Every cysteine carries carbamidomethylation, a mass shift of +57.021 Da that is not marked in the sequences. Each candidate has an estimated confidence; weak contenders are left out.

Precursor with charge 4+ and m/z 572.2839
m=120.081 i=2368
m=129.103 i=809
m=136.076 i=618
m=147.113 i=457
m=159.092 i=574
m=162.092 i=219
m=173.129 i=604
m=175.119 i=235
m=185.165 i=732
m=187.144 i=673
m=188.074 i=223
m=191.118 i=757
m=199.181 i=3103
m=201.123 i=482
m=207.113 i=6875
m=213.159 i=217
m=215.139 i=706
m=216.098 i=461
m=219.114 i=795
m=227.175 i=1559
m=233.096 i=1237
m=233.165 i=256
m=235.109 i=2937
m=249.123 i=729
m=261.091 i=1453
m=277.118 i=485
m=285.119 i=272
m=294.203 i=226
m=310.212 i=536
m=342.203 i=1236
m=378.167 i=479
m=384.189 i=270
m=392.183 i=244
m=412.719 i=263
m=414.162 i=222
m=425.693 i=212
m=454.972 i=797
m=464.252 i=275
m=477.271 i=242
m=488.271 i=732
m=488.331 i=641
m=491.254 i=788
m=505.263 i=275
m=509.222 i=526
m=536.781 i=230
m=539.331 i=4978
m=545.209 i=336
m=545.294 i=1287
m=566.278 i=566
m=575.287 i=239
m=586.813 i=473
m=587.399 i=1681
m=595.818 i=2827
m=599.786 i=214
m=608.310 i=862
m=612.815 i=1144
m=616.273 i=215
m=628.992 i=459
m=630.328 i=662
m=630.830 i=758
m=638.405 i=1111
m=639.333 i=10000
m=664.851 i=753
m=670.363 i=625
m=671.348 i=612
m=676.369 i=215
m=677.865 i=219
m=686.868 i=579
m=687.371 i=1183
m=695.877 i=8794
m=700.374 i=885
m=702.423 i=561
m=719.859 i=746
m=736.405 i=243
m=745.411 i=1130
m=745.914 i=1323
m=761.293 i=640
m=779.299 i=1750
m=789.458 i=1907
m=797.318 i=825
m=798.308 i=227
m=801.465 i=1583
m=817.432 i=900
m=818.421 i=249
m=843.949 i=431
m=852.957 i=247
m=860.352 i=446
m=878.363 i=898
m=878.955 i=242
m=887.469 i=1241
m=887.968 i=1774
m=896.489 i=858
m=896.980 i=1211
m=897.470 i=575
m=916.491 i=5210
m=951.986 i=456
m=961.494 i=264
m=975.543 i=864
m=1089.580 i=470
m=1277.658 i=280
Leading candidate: SFMESGGTVLSTNWSDVGKRK
Confidence: secure, 99%
Not ruled out: nothing close
Mods: none
Chemical formula: C98H156N28O33S
Calculated mass: 2285.1110 Da
Intensity explained: 58%
Cleavages seen: 13 of 20
Protein match: Protein SGT1 homolog (SUGT1, Q9Y2Z0)
Protein positions: 331-351
Species: Homo sapiens
Observed mass: 2285.106 Da
Order not shown by the fragments: S1-F2, M3-S5, G6-T8, G18-R20
Assignments:
mz,ion
639.333,y11^2
695.877,y12^2
207.113,a2
235.109,b2
595.818,y10^2
120.081,imm. F
789.458,y7
887.968,y17-18^2 isotope
779.299,b8-18
587.399,y5
261.091,internal-ME
745.914,y13^2 isotope
545.294,y9^2
887.469,y17-18^2
233.096,internal-ME-28
745.411,y13^2
975.543,y8
797.318,b8
129.103,y1-18
630.830,y11-18^2 isotope
488.271,y8^2
185.165,internal-VL-28
630.328,y11-18^2
488.331,y4
173.129,internal-TV-28
686.868,y12-18^2
159.092,imm. W
702.423,y6
201.123,internal-TV
586.813,y10-18^2
1089.580,y9
216.098,internal-TN
147.113,y1
951.986,y18-18^2
843.949,y16-18^2
1277.658,y11
464.252,y12^3
852.957,y16^2
736.405,y13-18^2
536.781,y9-17^2
294.203,y5^2
213.159,internal-VL

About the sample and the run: Organism: Homo sapiens. Digestion was done with trypsin. Fragment ions were generated by HCD.